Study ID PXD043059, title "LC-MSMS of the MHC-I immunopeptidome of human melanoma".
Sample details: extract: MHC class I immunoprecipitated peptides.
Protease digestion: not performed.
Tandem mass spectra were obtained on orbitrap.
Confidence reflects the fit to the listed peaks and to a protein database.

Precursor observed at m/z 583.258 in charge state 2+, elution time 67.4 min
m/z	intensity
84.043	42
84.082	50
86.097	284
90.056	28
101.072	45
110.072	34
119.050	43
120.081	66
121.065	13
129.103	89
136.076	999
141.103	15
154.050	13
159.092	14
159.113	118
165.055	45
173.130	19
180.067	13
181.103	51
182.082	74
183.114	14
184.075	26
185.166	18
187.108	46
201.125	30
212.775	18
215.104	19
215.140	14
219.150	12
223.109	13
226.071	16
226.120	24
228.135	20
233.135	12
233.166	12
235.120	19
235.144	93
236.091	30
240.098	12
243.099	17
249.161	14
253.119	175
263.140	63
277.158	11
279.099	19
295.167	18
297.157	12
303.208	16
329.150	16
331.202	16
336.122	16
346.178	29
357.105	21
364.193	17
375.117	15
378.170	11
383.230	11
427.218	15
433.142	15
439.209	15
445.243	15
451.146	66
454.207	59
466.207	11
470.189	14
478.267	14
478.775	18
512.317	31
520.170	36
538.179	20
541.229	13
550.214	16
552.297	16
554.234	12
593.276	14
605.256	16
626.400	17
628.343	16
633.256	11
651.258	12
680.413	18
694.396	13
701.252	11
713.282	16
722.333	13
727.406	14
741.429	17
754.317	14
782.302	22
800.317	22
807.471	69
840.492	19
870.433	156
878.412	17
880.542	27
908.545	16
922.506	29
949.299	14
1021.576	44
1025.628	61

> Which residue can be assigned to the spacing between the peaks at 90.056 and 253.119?
The gap comes to 163.063. The residue that fits is tyrosine (Y), residue mass 163.063.

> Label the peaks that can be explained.
* 90.056 = y1+
* 253.119 = y2+
* 263.140 = b2+
* 541.229 = b4+
* 713.282 = b6+
* 800.317 = b7+
* 782.302 = b7-H2O+
* 235.144 = a2+
* 173.130 = int(SI-CO)
* 183.114 = int(SI-H2O)
* 201.125 = int(SI)
* 249.161 = int(IY-CO)
* 277.158 = int(IY)
* 279.099 = int(YD)
* 336.122 = int(YDG)
* 375.117 = int(DGDS)
* 378.170 = int(VYD)
* 451.146 = int(YDGD)
* 86.097 = immonium L/I
* 136.076 = immonium Y

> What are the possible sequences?
YVYDGDSIYA
Probability correct: 99%
Runners-up: nothing close